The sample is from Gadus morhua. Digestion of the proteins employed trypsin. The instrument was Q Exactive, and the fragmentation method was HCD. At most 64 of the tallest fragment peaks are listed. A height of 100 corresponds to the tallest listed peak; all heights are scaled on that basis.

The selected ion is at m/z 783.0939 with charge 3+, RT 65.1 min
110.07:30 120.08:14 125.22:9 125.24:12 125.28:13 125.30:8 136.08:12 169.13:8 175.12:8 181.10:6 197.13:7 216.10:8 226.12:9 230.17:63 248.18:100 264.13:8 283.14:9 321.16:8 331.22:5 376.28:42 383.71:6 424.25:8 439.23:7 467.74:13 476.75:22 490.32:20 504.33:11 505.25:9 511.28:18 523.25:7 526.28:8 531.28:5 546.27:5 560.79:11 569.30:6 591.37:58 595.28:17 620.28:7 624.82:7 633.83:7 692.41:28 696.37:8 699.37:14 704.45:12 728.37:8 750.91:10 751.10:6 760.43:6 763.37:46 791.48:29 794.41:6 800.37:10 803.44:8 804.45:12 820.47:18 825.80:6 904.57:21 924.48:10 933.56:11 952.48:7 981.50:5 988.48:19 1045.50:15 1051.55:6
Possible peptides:
1. [+229.1629]-M[+15.9949]SMPAPQGPTTVLSITNK[+229.1629] (prob. 0.60)
2. [+229.1629]-MSM[+15.9949]PAPQGPTTVLSITNK[+229.1629] (prob. 0.35)
Observed mass: 2346.260 Da
Ion assignments for the first candidate: {"whole tag": 230.17, "internal PQG": 283.14, "y1+": 376.28, "y2+": 490.32, "b3-CH4SO+": 531.28, "y3+": 591.37, "b3+": 595.28, "b5-CH4SO+": 699.37, "y4+": 704.45, "b5+": 763.37, "y5+": 791.48, "y6+": 904.57, "b7-CH4SO+": 924.48, "b8-CH4SO+": 981.50, "b7+": 988.48, "b8+": 1045.50}